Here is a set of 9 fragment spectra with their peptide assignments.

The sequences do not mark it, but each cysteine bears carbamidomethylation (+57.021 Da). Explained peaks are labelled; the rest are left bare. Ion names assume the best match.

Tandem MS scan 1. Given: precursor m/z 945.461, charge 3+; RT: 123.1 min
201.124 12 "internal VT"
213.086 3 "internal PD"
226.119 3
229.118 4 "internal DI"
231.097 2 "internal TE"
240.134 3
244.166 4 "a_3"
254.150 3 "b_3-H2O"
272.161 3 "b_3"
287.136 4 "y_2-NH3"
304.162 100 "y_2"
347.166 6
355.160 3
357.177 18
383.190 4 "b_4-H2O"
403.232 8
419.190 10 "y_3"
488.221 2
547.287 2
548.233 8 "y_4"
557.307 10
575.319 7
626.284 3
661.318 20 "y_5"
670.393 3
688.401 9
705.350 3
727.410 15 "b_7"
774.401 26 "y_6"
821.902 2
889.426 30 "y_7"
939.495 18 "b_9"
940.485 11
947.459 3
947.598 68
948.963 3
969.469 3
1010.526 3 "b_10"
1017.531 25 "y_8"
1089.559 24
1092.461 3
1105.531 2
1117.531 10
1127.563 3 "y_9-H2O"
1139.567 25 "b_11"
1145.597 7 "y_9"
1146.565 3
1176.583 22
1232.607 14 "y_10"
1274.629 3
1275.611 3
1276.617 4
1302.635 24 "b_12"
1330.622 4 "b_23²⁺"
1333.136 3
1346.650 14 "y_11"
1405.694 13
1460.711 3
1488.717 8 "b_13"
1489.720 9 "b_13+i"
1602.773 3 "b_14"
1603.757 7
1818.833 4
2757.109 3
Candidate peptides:
* AVTELGRPDAEYWNSQKDILEDER [99%]
Calculated mass: 2833.3519 Da
Order not fixed by the main ion series: A1-T3, E4-R7, P8-D9

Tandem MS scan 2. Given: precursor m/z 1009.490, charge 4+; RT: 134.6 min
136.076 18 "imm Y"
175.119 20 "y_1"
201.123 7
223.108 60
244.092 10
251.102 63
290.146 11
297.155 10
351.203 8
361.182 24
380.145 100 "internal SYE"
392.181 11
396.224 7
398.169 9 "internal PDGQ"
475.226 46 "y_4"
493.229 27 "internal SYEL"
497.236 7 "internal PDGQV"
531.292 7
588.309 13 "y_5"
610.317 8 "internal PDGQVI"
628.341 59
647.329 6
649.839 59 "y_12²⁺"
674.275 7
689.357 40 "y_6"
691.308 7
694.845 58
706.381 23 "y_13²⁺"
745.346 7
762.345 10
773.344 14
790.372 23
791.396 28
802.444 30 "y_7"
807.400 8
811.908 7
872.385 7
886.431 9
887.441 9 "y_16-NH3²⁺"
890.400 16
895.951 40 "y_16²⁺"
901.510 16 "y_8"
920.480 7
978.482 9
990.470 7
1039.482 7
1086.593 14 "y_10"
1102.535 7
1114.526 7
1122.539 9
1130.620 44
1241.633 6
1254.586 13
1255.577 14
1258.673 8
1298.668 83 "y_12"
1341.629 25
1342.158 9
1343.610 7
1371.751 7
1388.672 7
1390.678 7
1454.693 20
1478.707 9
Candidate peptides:
* YVALDFENEMATAASSSSLEKSYELPDGQVITIGNER [90%]
Calculated mass: 4033.9103 Da
Order not fixed by the main ion series: Y1-K21, S22-E24, P26-D27, G28-Q29, G34-E36

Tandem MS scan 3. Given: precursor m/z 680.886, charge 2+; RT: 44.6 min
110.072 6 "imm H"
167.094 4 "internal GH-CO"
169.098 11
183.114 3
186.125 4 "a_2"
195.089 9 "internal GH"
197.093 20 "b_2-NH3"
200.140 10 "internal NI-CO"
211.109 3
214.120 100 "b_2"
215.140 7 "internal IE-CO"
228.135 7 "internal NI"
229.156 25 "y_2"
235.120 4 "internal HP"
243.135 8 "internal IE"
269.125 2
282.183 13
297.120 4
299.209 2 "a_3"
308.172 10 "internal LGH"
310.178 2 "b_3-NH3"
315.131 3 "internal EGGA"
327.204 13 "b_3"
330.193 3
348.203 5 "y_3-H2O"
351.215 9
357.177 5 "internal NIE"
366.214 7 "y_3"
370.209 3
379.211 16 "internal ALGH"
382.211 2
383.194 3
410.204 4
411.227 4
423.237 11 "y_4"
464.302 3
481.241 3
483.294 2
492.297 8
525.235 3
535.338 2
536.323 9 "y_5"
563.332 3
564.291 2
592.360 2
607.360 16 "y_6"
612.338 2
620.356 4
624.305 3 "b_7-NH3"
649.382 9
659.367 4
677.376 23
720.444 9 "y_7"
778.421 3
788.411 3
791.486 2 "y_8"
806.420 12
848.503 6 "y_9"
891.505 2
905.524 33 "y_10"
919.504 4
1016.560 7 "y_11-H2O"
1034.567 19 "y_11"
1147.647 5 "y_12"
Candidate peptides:
* VNIEGGAIALGHPL [99%]
Calculated mass: 1359.7510 Da
Order not fixed by the main ion series: V1-N2, P13-L14

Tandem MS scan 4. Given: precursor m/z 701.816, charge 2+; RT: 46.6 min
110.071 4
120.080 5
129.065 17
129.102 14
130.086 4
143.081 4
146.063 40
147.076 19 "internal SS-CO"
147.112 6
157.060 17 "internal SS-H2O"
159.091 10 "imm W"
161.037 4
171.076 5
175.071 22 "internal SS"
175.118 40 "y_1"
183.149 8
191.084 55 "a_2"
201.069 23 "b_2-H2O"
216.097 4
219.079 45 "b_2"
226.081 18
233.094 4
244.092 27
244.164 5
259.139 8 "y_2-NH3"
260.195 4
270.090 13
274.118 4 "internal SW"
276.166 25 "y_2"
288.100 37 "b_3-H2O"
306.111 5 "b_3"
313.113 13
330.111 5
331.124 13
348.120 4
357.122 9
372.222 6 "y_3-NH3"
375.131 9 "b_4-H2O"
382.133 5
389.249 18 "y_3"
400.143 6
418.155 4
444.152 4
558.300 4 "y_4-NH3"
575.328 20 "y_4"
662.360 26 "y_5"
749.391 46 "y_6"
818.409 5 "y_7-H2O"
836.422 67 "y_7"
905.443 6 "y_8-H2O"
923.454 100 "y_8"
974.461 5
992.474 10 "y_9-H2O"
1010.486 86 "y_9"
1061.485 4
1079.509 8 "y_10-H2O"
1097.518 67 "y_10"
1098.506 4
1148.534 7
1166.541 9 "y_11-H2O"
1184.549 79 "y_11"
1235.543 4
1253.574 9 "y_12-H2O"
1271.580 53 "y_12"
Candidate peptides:
* MSSSSSSSSWLTR [99%]
Calculated mass: 1401.6194 Da
Order not fixed by the main ion series: none

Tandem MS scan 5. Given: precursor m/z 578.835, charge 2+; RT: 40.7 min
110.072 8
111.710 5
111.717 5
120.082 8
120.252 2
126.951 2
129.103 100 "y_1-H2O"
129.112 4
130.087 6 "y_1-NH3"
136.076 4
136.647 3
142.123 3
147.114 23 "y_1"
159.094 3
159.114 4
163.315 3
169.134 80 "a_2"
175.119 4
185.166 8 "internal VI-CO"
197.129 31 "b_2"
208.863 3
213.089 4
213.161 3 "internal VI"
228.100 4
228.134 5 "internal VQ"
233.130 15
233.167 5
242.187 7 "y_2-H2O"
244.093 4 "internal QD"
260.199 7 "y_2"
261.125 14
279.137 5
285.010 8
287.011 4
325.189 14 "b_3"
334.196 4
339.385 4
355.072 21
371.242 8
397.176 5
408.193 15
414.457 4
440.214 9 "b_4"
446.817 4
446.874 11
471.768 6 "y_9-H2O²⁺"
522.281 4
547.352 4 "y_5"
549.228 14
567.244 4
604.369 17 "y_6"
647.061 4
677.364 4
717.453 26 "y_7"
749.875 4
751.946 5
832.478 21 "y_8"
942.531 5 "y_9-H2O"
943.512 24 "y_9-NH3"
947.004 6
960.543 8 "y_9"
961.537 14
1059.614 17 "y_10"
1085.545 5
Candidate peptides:
* PVQDLGSTVIK [99%]
Calculated mass: 1155.6499 Da
Order not fixed by the main ion series: S7-V9

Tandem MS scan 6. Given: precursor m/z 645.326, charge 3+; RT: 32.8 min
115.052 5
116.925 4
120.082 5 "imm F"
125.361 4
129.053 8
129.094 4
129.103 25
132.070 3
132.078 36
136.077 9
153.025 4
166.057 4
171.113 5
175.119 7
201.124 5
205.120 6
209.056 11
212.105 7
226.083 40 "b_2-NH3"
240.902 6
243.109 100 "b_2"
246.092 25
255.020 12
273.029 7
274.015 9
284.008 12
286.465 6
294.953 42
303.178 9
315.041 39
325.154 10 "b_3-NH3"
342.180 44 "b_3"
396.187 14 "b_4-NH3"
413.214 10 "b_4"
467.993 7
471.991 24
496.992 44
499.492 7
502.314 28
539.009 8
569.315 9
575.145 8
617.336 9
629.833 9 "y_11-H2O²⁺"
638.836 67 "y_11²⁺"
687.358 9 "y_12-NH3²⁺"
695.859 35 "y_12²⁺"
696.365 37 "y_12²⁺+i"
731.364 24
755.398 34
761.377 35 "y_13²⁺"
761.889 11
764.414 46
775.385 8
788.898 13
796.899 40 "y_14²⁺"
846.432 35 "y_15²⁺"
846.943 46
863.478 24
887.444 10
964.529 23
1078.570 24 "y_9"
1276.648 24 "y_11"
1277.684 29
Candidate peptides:
* NQVAMNPTN[Deamidated]TIFDAKRL [90%]
Calculated mass: 1932.9727 Da
Order not fixed by the main ion series: N1-Q2, P7-T8, N9-L17

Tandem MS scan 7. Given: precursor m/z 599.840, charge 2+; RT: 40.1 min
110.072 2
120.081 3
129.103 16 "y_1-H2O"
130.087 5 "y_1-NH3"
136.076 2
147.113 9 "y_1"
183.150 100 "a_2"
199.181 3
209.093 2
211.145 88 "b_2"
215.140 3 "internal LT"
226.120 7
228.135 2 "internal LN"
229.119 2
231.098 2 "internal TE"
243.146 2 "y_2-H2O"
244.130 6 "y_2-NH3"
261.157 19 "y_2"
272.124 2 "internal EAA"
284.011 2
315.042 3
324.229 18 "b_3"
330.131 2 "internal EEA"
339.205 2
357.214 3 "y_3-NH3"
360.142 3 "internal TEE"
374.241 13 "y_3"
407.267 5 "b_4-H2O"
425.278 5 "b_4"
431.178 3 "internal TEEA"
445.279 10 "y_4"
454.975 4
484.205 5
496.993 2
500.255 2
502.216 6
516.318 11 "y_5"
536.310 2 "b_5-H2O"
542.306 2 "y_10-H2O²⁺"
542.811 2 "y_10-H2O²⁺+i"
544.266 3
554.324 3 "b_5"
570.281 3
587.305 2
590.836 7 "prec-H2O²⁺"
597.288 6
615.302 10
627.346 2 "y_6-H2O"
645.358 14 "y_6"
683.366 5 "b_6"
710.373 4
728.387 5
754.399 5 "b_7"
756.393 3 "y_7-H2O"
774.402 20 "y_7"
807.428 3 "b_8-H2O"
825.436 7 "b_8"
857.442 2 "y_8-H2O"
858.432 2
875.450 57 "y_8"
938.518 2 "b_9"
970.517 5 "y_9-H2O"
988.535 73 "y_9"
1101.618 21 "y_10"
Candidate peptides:
* PLLTEEAALNK [99%]
Calculated mass: 1197.6605 Da
Order not fixed by the main ion series: none

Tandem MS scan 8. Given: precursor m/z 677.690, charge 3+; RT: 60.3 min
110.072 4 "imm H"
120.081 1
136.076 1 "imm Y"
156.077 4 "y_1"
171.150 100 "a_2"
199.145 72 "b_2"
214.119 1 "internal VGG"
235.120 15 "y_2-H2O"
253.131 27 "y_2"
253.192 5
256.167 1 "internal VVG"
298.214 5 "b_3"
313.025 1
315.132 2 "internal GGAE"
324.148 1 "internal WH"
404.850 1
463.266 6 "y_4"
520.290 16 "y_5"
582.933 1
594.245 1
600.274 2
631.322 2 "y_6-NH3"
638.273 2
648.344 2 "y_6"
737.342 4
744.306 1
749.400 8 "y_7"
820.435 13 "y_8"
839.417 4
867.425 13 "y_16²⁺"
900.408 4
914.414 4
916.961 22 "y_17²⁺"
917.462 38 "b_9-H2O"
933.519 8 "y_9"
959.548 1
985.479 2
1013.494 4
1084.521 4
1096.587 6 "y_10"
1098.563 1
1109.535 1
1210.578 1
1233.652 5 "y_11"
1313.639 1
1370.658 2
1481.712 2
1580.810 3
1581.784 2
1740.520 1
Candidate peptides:
* VVVGGAEWHYIATQGPLPH [99%]
Calculated mass: 2030.0374 Da
Order not fixed by the main ion series: G4-W8, P16-L17

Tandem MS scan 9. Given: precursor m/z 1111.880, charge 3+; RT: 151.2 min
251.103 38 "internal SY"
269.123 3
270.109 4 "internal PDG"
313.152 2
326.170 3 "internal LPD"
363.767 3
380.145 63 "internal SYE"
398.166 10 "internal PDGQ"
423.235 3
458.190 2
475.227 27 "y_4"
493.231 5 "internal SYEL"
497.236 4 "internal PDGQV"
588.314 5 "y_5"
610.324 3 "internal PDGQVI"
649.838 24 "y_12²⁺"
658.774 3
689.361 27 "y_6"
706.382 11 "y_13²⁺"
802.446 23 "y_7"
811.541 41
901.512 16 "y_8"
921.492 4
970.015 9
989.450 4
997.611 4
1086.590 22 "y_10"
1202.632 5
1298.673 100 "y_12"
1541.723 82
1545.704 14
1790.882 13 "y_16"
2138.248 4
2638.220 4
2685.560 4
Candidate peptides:
* [Carbamyl]-QEMVRAAASSSPERSYELPDGQVITIGNER [90%]
Calculated mass: 3332.6055 Da
Order not fixed by the main ion series: Q1-R14, S15-E17, P19-D20, G21-Q22, G27-R30

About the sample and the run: The biological source of the sample is Homo sapiens. Fragmented using HCD.